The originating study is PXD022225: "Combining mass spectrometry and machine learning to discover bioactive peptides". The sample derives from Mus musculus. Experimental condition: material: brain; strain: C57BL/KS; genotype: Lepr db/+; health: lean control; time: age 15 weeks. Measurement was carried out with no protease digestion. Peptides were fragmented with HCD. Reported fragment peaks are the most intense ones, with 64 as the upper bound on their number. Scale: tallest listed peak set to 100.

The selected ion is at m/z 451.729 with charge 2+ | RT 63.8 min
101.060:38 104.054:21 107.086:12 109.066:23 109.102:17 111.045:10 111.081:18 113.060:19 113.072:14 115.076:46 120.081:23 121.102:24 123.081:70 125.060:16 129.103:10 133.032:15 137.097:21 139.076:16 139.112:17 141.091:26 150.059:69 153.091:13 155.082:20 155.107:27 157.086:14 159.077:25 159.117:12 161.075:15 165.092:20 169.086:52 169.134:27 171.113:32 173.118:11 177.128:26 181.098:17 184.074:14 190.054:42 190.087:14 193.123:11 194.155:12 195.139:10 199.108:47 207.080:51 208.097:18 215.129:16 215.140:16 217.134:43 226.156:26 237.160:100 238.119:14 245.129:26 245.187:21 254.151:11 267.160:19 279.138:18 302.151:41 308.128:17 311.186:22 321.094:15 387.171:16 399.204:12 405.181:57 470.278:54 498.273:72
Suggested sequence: PFGPVPTGM
Certainty: very high
Modifications: none
Molecular formula: C42H63N9O11S
Matched intensity: 31%
Source protein: MAPK-interacting and spindle-stabilizing protein-like (Mapk1ip1l, Q8BH93)
Taxon: Mus musculus
Precursor neutral mass: 901.443 Da
Residues whose order the peaks leave open: P1-F2
Explained peaks:
101.060 38 ?
104.054 21 imm. M
107.086 12 ?
109.066 23 ?
109.102 17 ?
111.045 10 ?
111.081 18 ?
113.060 19 ?
113.072 14 ?
115.076 46 ?
120.081 23 imm. F
121.102 24 ?
123.081 70 ?
125.060 16 ?
129.103 10 ?
133.032 15 ?
137.097 21 ?
139.076 16 ?
139.112 17 ?
141.091 26 ?
150.059 69 y1
153.091 13 ?
155.082 20 ?
155.107 27 ?
157.086 14 ?
159.077 25 ?
159.117 12 ?
161.075 15 ?
165.092 20 ?
169.086 52 ?
169.134 27 ?
171.113 32 ?
173.118 11 ?
177.128 26 ?
181.098 17 ?
184.074 14 ?
190.054 42 ?
190.087 14 ?
193.123 11 ?
194.155 12 ?
195.139 10 ?
199.108 47 ?
207.080 51 y2
208.097 18 ?
215.129 16 ?
215.140 16 ?
217.134 43 a2
226.156 26 ?
237.160 100 ?
238.119 14 ?
245.129 26 b2
245.187 21 ?
254.151 11 internal GPV
267.160 19 ?
279.138 18 ?
302.151 41 b3
308.128 17 y3
311.186 22 ?
321.094 15 ?
387.171 16 y4-18
399.204 12 b4
405.181 57 y4
470.278 54 a5
498.273 72 b5